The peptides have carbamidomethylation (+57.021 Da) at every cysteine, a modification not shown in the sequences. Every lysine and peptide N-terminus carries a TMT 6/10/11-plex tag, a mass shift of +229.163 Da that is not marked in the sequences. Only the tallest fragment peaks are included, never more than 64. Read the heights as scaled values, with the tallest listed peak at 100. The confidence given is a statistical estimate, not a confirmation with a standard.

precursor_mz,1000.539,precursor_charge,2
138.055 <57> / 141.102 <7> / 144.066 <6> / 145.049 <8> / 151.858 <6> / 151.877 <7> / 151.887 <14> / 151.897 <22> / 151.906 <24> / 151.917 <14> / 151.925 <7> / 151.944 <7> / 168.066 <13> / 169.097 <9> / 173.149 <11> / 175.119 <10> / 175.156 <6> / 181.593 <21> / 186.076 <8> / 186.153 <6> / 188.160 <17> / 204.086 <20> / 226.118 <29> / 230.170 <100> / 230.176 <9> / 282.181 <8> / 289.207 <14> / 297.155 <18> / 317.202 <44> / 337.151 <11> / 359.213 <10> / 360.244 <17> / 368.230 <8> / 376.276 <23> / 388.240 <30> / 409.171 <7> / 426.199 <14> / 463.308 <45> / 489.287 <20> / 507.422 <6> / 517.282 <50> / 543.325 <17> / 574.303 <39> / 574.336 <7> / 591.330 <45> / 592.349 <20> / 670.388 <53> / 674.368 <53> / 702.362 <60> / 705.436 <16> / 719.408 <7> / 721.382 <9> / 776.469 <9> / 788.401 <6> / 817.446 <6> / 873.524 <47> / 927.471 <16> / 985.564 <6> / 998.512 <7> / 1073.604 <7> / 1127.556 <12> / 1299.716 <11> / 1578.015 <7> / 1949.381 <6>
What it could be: {"SAEGQPQAEPALESK": "secure, 99%"}
Formula: C80[13C]8H144N20[15N]2O30
Matched intensity: 55%
Fragment matches:
| m/z | ion |
|---|---|
| 230.170 | cleaved tag |
| 282.181 | internal-PAL |
| 289.207 | a1 |
| 297.155 | internal-PQA |
| 317.202 | b1 |
| 360.244 | a2 |
| 376.276 | y1 |
| 388.240 | b2 |
| 426.199 | internal-PQAE |
| 463.308 | y2 |
| 489.287 | a3 |
| 517.282 | b3 |
| 574.303 | b4 |
| 574.336 | y3-H2O |
| 592.349 | y3 |
| 674.368 | a5 |
| 702.362 | b5 |
| 705.436 | y4 |
| 776.469 | y5 |
| 873.524 | y6 |
| 927.471 | b7 |
| 998.512 | b8 |
| 1073.604 | y8 |
| 1127.556 | b9 |

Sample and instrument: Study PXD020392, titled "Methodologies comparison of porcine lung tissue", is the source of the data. This one is from Sus scrofa domesticus. Protease used: trypsin. Spectra were acquired by HCD fragmentation; the instrument was Orbitrap Fusion Lumos.